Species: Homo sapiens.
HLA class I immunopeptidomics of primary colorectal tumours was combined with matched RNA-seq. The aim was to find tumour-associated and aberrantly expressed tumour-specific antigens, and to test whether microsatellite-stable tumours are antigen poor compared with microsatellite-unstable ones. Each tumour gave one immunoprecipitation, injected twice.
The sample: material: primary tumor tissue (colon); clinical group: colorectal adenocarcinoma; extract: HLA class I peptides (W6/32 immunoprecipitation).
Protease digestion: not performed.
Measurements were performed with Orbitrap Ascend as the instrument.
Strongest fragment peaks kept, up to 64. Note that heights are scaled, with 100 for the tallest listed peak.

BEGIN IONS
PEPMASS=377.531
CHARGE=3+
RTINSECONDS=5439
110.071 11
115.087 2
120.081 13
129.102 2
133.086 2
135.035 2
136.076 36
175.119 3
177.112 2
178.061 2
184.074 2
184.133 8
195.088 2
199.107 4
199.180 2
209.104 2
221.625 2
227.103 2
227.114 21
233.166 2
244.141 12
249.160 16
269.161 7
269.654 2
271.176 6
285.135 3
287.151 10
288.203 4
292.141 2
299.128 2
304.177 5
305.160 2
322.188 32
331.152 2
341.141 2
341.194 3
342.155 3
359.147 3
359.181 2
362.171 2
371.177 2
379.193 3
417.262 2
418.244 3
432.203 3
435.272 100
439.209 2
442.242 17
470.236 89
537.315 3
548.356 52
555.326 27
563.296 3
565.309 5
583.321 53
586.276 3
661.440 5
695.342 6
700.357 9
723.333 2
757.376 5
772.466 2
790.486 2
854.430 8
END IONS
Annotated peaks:
mz,ion
269.161,y2+
563.296,y4+
700.357,y5+
757.376,y6+
379.193,y6++
854.430,y7+
249.160,a2+
110.071,H immonium
120.081,F immonium
136.076,Y immonium
First choice: YLPGHFFHL (prob. 99%)
Molecular formula: C58H75N13O11
Monoisotopic mass: 1129.5709 Da
Bonds covered: 5 of 8
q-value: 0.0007
Likely interfering peptide: SRPELIFRL (3+, m/z 377.56): b2+ 244.141, y2+ 288.203, b3+ 341.194, y3+ 435.272, b4+ 470.236, y4+ 548.356, b5+ 583.321, y5+ 661.440, y6+ 790.486